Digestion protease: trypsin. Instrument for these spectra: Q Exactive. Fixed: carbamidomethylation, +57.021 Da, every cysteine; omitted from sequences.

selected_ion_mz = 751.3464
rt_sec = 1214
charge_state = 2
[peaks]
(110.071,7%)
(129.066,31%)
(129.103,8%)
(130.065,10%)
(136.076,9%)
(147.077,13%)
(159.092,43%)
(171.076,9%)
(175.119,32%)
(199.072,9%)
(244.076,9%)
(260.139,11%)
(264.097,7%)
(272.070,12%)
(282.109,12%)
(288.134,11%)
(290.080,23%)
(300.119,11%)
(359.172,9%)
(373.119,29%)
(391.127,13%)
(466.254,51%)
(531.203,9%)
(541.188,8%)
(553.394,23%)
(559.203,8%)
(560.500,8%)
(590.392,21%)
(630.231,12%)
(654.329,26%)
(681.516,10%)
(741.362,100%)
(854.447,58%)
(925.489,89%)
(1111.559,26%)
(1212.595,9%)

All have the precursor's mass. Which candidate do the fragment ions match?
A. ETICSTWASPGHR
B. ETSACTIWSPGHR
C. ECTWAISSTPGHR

Option C: ECTWAISSTPGHR. Compare the matched b and y ions: 2 for A, 2 for B and 10 for C.

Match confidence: confident, 99%
Fragment assignments: 110.071: H immonium, 159.092: W immonium, 175.119: y1, 260.139: TW-CO internal, 272.070: b2-H2O, 288.134: TW internal, 290.080: b2, 359.172: TWA internal, 373.119: b3-H2O, 391.127: b3, 466.254: y4, 559.203: b4-H2O, 630.231: b5-H2O, 654.329: y6, 741.362: y7, 854.447: y8, 925.489: y9, 1111.559: y10, 1212.595: y11